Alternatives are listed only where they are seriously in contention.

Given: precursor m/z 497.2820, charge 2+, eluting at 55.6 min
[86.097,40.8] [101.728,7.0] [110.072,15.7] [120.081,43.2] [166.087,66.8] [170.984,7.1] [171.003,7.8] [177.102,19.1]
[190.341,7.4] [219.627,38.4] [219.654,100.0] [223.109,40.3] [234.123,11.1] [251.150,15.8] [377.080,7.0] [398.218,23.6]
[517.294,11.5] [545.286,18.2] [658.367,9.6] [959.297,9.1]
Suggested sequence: LHFFLIGF
ID confidence: secure, 99%
Other contenders: none close
PTMs: none | Calculated mass: 992.5484 Da | Error: +1.1 ppm | Bond coverage: 6 of 7 | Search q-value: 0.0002 | From protein: Tubulin beta chain (P10878) | Position in protein: 263-270 | Observed mass: 992.549 Da | Termini: one end was not made by the enzyme
Peak assignments: 86.097: imm L/I; 110.072: imm H; 120.081: imm F; 166.087: y_1; 223.109: y_2; 251.150: b_2; 398.218: b_3; 517.294: a_4; 545.286: b_4; 658.367: b_5

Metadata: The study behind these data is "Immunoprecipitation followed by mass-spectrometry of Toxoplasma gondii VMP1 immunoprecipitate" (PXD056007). The sample comes from Toxoplasma gondii RH. Experimental condition: strain: RH TIR1; material: tachyzoites grown in human foreskin fibroblasts; genotype: VMP1 auxin-inducible degron, HA-tagged; treatment: no auxin (IAA); time: 48 h post-infection; extract: anti-HA immunoprecipitate. Enzyme used for proteolysis: trypsin. Fragmentation: HCD; instrument: Q Exactive HF.